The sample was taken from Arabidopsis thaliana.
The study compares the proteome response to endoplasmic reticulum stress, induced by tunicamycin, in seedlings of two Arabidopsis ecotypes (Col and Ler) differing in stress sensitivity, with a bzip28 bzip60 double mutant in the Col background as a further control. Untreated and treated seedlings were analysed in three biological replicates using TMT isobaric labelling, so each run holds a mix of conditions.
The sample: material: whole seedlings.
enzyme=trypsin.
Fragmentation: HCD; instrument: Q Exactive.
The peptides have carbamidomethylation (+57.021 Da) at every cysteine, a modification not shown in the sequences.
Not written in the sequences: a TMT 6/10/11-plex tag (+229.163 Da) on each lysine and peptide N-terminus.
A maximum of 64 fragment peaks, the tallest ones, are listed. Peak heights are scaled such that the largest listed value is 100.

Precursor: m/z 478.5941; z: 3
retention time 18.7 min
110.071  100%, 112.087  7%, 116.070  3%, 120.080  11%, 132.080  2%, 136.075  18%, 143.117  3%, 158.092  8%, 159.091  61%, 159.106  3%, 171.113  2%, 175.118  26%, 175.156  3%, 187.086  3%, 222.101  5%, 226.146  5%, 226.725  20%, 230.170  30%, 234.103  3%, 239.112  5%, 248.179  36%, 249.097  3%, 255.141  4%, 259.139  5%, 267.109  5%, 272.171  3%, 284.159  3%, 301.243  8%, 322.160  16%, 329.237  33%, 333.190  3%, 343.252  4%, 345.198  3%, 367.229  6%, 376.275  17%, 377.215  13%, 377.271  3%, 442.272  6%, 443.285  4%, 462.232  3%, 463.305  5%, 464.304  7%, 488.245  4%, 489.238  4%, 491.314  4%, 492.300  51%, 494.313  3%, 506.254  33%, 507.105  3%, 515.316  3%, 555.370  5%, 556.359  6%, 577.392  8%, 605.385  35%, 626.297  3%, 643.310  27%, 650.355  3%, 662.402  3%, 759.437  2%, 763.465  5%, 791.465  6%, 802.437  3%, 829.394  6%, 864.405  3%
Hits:
  VYLWHETTR 0.99
Modifications: only the fixed ones
Formula: C64[13C]4H101N16[15N]O17
Calculated monoisotopic mass: 1432.7666 Da
Precursor error: -4.3 ppm
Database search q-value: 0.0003
From protein: Photosystem I iron-sulfur center (psaC, P62090)
Neutral mass: 1432.760 Da
Order not fixed by the main ion series: none
Interpreted peaks: 110.071 -> immonium H; 112.087 -> immonium R-NH3; 136.075 -> immonium Y; 158.092 -> y1-NH3; 159.091 -> immonium W; 175.118 -> y1; 230.170 -> tag ion; 239.112 -> HE-CO internal; 249.097 -> HE-H2O internal; 259.139 -> y2-NH3; 267.109 -> HE internal; 301.243 -> a1; 322.160 -> y5^2; 329.237 -> b1; 377.215 -> y3; 464.304 -> a2; 488.245 -> y4-H2O; 492.300 -> b2; 506.254 -> y4; 577.392 -> a3; 605.385 -> b3; 643.310 -> y5; 763.465 -> a4; 791.465 -> b4; 829.394 -> y6